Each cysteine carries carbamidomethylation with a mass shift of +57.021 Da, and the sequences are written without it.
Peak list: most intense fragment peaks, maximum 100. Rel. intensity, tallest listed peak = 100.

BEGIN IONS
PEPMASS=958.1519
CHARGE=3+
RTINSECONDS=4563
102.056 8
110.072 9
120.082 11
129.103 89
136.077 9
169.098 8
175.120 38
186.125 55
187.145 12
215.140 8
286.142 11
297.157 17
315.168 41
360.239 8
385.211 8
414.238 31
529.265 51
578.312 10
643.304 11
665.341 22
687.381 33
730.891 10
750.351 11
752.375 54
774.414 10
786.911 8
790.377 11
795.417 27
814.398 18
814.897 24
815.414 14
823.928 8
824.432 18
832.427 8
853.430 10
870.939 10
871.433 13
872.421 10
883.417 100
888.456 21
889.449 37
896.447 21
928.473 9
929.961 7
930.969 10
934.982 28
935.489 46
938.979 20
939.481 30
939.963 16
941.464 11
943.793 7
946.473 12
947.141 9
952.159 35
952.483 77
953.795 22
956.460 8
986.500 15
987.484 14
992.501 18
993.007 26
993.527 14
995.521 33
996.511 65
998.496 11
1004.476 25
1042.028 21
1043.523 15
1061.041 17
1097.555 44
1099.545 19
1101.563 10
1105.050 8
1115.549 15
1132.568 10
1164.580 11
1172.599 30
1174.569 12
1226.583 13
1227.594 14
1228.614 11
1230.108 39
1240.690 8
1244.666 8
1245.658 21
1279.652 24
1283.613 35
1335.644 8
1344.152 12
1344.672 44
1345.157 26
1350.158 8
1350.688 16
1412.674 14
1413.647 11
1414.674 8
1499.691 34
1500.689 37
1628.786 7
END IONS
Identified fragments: 175.120 (y1+ +R); 360.239 (y3+ +GK); 578.312 (y5+ +SM); 665.341 (y6+ +S); 752.375 (y7+ +S); 883.417 (y8+ +M); 996.511 (y9+ +I); 1097.555 (y10+ +T); 1226.583 (y11+ +E); 1283.613 (y12+ +G); 1412.674 (y13+ +E); 1499.691 (y14+ +S); 750.351 (y14++); 814.398 (y15++ +K); 870.939 (y16++ +L); 934.982 (y17++ +K); 992.501 (y18++ +D); 1042.028 (y19++ +V); 1172.599 (y21++ +NF); 1230.108 (y22++ +D); 1279.652 (y23++ +V); 853.430 (y23+++); 1344.152 (y24++ +E); 896.447 (y24+++); 186.125 (b2+ +GK); 315.168 (b3+ +E); 414.238 (b4+ +V); 529.265 (b5+ +D); 643.304 (b6+ +N); 790.377 (b7+ +F); 889.449 (b8+ +V); 1004.476 (b9+ +D); 1132.568 (b10+ +K); 1245.658 (b11+ +L); 687.381 (b12++ +K); 730.891 (b13++ +S); 795.417 (b14++ +E); 823.928 (b15++ +G); 888.456 (b16++ +E); 938.979 (b17++ +T); 995.521 (b18++ +I); 1061.041 (b19++ +M); 1335.644 (y24-NH3++); 169.098 (b2-NH3+); 297.157 (b3-H2O+); 871.433 (b8-H2O+); 872.421 (b8-NH3+); 1228.614 (b11-NH3+); 786.911 (b14-NH3++); 815.414 (b15-NH3++); 929.961 (b17-H2O++); 986.500 (b18-H2O++); 952.159 (p-H2O+++); 952.483 (p-NH3+++); 187.145 (internal TI-CO); 215.140 (internal TI); 102.056 (E immonium); 120.082 (F immonium); 814.897 (y15++ M+1); 935.489 (y17++ M+1); 939.481 (b17++ M+1); 993.007 (y18++ M+1); 1227.594 (y11+ M+1); 1500.689 (y14+ M+1)
Peptide matches:
* GKEVDNFVDKLKSEGETIMSSSMGKR | 0.99
PTMs: none
Calculated monoisotopic mass: 2871.4106 Da
Mass error: +8.1 ppm
Cleavages seen: 22 of 25
Observed mass: 2871.434 Da

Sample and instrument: The sample material stems from Homo sapiens. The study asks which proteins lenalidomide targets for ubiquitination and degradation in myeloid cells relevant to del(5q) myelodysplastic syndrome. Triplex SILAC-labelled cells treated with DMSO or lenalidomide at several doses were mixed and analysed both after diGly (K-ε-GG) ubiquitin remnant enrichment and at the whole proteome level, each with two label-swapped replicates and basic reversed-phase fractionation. The sample: extract: whole proteome; method: triplex SILAC (light/medium/heavy), basic reversed-phase fractionation, Q Exactive; silac mix: light DMSO, medium lenalidomide 1 uM, heavy lenalidomide 10 uM; fraction: 21. Digested with trypsin. The fragmentation method was HCD.